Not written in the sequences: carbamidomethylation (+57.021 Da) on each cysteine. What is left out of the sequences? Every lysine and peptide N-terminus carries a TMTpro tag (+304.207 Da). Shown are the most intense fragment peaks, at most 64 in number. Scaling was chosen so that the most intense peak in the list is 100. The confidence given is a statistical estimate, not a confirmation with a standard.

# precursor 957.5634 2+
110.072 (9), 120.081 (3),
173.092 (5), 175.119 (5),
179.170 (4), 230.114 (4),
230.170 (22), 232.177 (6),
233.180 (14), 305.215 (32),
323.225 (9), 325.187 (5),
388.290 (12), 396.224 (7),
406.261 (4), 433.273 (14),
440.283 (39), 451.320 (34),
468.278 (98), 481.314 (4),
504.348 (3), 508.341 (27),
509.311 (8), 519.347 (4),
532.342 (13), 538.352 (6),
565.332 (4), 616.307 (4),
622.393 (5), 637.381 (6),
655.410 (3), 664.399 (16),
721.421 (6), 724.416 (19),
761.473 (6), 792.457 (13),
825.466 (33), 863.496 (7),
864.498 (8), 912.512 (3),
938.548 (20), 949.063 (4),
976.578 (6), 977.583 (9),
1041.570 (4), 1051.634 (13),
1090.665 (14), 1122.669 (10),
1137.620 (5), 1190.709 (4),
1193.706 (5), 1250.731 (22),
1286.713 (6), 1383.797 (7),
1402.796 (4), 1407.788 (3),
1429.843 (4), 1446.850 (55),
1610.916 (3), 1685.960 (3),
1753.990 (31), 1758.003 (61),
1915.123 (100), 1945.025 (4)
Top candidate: YPVGAALLTSEGK 99%
Modifications: only the fixed ones
Monoisotopic mass: 1913.1119 Da
Precursor error: +0.2 ppm
Explained intensity: 53%
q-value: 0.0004
Order taken from the database: none
Peak identities:
305.22	whole tag
325.19	PVGA internal
396.22	PVGAA internal
440.28	a1
451.32	y1
468.28	b1
508.34	y2
509.31	PVGAAL internal
565.33	b2
637.38	y3
664.40	b3
721.42	b4
724.42	y4
792.46	b5
825.47	y5
863.50	b6
938.55	y6
976.58	b7
1051.63	y7
1122.67	y8
1190.71	b9
1193.71	y9
1250.73	y10
1446.85	y12

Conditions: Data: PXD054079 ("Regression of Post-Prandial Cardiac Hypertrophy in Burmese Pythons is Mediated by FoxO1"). Sample source (organism): Python bivittatus. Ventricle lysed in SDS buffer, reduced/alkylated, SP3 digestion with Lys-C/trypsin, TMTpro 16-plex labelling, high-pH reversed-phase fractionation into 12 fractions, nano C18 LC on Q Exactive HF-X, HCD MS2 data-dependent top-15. Conditions of this sample: material: heart ventricle tissue; mixed: pooled feeding timepoints (TMT multiplex). Digestion protease: trypsin. Mass spectrometer used: Q Exactive HF-X. Multiply charged fragments may be listed at their singly charged m/z, since the data were charge-deconvoluted.